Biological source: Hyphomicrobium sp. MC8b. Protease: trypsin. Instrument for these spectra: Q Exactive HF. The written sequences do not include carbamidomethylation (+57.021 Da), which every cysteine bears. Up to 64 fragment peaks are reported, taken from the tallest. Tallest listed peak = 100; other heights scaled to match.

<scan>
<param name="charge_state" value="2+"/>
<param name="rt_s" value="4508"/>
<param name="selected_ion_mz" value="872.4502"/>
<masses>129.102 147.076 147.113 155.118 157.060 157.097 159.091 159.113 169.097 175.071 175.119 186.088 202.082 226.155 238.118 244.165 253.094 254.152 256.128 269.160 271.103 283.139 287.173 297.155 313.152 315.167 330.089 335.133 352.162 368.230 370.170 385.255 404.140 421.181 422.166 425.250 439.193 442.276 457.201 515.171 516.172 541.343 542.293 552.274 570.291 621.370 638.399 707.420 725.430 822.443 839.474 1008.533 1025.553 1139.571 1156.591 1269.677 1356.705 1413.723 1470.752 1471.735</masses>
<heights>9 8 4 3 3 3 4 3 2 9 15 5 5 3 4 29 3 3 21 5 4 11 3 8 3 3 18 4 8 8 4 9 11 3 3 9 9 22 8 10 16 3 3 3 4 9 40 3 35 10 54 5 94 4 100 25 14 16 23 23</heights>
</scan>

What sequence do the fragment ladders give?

For the precursor at m/z 872.4502 in charge state 2+, the neutral mass is 1742.886 Da.

From the C-terminus, the y series, with water plus one proton (19.018) as its origin:
y1 175.119: +156.101 = R
y3 385.255: +210.136 = possibly L/I + P (order not shown)
y4 442.276: +57.021 = G
y5 541.343: +99.067 = V
y6 638.399: +97.056 = P
y7 725.430: +87.031 = S
y8 839.474: +114.044 = N
y9 1025.553: +186.079 = W
y10 1156.591: +131.038 = M
y11 1269.677: +113.086 = L/I
y12 1356.705: +87.028 = S
y13 1413.723: +57.018 = G
y14 1470.752: +57.029 = G
From the final y ion to the full peptide (MH+): 273.14 = a gap that this step does not resolve

These steps get as far as (273.14 Da)GGSLMWNSPVG(210.136 Da)R, leaving the gaps open. Read L as L or I.

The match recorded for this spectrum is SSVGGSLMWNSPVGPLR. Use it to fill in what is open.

273.14 Da is SSV, whose residues add up to 273.132.
210.136 Da is PL, whose residues add up to 210.137.
Its calculated mass is 1742.877 Da, and the precursor gives 1742.886.

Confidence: 99%
Interpreted peaks: y10 (1156.591); y9 (1025.553); y8 (839.474); y6 (638.399); y7 (725.430); y11 (1269.677); y14 (1470.752); y4 (442.276); b3-18 (256.128); y13 (1413.723); y1 (175.119); y12 (1356.705); y8-17 (822.443); y4-17 (425.250); int VG-28 (129.102); y3 (385.255); b2 (175.071); y6-17 (621.370); a2 (147.076); b6-18 (457.201); y3-17 (368.230); y9-17 (1008.533); int NS (202.082); b5-18 (370.170); immonium W (159.091); b7-18 (570.291); y10-17 (1139.571); b4-18 (313.152); y7-18 (707.420); int VG (157.097); int GGSL (315.167); b2-18 (157.060); y5 (541.343)